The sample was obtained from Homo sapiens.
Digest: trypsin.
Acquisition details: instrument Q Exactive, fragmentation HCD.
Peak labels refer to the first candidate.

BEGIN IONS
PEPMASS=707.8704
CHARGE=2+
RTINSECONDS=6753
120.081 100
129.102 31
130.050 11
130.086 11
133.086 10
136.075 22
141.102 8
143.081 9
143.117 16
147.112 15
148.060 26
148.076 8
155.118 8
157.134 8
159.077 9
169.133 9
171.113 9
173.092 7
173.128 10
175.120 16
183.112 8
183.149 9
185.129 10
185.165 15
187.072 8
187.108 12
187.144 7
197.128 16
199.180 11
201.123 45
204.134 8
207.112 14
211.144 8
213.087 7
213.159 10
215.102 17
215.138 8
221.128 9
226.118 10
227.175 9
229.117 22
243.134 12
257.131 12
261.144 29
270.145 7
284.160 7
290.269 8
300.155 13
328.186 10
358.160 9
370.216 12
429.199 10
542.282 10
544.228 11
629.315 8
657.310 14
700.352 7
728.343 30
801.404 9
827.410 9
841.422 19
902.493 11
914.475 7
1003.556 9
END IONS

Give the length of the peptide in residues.
13 amino acid residues.

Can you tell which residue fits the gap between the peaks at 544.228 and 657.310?
The residue mass of leucine or isoleucine (L/I) is 113.084, which matches the gap of 113.082.

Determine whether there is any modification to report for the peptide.
None.

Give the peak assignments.
148.060: y1, 261.144: y2, 229.117: b2, 300.155: b3, 544.228: b5, 657.310: b6, 728.343: b7, 841.422: b8, 130.050: y1-18, 243.134: y2-18, 201.123: a2, 629.315: a6, 700.352: a7, 328.186: int. LVD, 358.160: int. DEL, 429.199: int. LADE

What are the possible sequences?
DLADELALVDVIE (99%)

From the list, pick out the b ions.
b2, b3, b5, b6, b7 and b8.

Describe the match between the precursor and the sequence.
Calculated m/z 707.8692 implies an error of +1.7 ppm.

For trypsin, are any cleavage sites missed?
Count: 0.

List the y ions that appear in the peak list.
y1 and y2.